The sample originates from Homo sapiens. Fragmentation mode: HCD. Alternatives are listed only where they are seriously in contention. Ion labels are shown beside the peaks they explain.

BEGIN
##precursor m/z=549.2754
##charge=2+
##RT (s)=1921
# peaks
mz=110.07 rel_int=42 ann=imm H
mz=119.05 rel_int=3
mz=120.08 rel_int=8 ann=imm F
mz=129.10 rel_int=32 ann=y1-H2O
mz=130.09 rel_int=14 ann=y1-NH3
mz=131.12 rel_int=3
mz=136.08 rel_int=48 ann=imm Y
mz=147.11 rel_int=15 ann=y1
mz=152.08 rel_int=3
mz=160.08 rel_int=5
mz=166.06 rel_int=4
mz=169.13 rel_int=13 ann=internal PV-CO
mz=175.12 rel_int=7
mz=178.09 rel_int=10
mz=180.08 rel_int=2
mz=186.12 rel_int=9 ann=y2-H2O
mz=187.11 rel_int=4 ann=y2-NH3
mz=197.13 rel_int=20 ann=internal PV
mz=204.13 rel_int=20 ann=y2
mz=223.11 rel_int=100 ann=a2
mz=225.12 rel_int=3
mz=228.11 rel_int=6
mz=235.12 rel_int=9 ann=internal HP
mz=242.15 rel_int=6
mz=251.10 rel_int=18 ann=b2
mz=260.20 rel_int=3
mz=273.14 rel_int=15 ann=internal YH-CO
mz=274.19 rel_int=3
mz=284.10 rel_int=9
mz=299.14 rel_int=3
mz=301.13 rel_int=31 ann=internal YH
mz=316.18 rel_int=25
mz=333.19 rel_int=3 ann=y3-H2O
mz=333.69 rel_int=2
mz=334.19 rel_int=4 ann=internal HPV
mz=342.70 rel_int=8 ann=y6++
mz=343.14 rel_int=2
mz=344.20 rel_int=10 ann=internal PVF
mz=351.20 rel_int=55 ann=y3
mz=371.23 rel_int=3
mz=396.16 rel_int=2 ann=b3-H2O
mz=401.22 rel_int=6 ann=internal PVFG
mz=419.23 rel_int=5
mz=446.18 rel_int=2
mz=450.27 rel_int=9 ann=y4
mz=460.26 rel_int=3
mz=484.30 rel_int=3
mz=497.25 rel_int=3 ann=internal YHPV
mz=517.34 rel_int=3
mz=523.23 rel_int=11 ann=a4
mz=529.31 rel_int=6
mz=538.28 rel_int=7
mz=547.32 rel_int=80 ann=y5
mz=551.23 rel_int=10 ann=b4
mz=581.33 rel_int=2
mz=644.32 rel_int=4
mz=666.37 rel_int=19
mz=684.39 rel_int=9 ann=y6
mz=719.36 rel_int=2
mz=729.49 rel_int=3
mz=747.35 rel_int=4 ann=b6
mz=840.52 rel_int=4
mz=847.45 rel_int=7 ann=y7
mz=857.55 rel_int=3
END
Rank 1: SYYHPVFGK
Match confidence: confident, 99%
Modified residues: none; Calculated mass: 1096.5342 Da; Mass error: +1.9 ppm; Backbone bonds with an ion: 7 of 8; Observed mass: 1096.536 Da; Order not fixed by the main ion series: S1-Y2